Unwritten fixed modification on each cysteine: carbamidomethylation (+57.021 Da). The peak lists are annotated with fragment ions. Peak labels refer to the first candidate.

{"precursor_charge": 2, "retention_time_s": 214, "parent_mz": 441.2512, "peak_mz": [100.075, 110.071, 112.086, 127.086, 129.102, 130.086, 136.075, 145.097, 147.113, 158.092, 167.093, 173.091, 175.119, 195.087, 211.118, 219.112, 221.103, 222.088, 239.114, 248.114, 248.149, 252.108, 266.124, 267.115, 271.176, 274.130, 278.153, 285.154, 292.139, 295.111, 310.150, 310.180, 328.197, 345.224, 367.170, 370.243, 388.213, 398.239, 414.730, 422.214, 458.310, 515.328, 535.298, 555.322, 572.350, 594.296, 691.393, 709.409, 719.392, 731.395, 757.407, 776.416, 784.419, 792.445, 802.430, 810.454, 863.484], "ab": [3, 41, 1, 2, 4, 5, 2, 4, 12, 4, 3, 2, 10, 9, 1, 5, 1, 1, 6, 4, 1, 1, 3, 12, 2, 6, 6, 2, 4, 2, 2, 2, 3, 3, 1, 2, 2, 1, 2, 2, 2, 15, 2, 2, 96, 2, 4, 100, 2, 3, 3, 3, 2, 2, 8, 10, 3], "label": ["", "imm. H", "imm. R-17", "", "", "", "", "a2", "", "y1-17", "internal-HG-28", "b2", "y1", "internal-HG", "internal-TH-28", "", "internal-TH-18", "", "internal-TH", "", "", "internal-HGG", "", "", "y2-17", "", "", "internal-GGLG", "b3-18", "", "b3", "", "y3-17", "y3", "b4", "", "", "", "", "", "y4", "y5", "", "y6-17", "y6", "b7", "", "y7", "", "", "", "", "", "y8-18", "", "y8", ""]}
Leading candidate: ATHGGLGLR
Reliability: 99%
Modified residues: none | Theoretical neutral mass: 880.4879 Da | Precursor error: -0.1 ppm | Backbone bonds with an ion: 8 of 8 | Residues the ladder does not order: none

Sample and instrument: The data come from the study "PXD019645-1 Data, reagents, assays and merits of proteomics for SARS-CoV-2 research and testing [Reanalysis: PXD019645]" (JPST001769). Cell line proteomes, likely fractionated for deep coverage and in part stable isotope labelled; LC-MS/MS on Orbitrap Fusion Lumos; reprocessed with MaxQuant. Digest: trypsin. These spectra were measured on Orbitrap Fusion Lumos.